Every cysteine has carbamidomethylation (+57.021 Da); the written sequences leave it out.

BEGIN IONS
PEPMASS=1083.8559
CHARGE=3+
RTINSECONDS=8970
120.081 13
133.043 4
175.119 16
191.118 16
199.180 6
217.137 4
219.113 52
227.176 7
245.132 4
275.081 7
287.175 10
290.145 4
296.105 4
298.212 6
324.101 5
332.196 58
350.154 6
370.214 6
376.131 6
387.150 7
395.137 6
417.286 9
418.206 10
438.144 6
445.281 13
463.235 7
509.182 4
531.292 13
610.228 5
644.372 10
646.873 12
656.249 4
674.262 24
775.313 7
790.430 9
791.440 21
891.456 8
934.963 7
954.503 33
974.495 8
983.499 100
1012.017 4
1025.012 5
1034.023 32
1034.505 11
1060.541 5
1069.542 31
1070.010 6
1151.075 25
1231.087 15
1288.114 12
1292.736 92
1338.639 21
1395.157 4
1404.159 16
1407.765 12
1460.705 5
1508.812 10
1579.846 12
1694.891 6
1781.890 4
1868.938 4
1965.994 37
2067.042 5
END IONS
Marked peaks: 175.12 y(1) | 290.15 y(2) | 418.21 y(3) | 531.29 y(4) | 644.37 y(5) | 791.44 y(6) | 954.50 y(7) | 1292.74 y(10) | 646.87 y(10)^2 | 1407.77 y(11) | 1508.81 y(12) | 1579.85 y(13) | 790.43 y(13)^2 | 974.50 y(17)^2 | 1025.01 y(18)^2 | 1060.54 y(19)^2 | 219.11 b(2) | 332.20 b(3) | 445.28 b(4) | 191.12 a(2) | 417.29 a(4) | 199.18 internal LL-CO | 227.18 internal LL | 275.08 internal NC | 296.11 internal CY-CO | 298.21 internal ALL | 324.10 internal CY | 376.13 internal TNC | 395.14 internal CYA | 438.14 internal NCY | 509.18 internal NCYA | 120.08 immonium F | 133.04 immonium C(cam)
ID: FALLM(+15.99)TNCYATPSSN(-17.03)ATDPLKYFIIQDR
Match probability: 70%
Runners-up: none in contention

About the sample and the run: The sample was prepared from Homo sapiens. Conditions of this sample: material: urine; method: Orbitrap Exploris 480, FAIMS 3 compensation voltages, 180 min gradient. The digest was prepared with trypsin. Which fragmentation method? HCD.